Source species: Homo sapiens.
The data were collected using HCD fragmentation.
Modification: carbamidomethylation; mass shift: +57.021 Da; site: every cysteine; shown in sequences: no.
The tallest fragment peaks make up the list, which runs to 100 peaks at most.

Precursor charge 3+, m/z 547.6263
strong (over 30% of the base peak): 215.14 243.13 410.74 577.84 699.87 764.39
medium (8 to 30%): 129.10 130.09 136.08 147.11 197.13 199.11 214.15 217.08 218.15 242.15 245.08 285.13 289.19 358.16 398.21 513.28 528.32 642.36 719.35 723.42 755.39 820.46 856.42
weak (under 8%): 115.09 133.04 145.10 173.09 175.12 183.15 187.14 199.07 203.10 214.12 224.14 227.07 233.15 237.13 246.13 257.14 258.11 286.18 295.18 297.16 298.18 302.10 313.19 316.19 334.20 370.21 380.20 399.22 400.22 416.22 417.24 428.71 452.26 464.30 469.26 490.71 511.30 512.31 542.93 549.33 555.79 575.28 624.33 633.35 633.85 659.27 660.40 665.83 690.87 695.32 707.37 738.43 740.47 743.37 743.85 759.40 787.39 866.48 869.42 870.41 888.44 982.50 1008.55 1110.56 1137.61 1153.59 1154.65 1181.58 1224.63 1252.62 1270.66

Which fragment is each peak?
y1 (147.11); y2 (218.15); y3 (289.19); y3++ (145.10); y4 (417.24); y7 (740.47); y12 (1154.65); y12++ (577.84); y13++ (642.36); y14++ (699.87); y15++ (764.39); b2 (243.13); b3 (358.16); y1-H2O (129.10); y1-NH3 (130.09); y4-NH3 (400.22); y13-H2O++ (633.35); y14-H2O++ (690.87); y15-H2O++ (755.39); a2 (215.14); internal LQ-CO (214.15); internal ED-CO (217.08); internal ED-H2O (227.07); internal LQ (242.15); internal ED (245.08); internal DEG (302.10); internal LQA (313.19); internal SGRP (398.21)

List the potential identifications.
LEDEGGSGRPLLQAAK
Chance of being right: 0.99

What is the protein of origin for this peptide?
Talin-1 (TLN1, Q9Y490), residues 598 to 613.

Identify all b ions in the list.
b2 and b3.

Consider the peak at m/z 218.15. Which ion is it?
It is y2 at m/z 218.15: the last 2 residues (AK), charge 1+.

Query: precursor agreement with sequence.
The theoretical value, m/z 547.6249, yields a relative error of +2.5 ppm.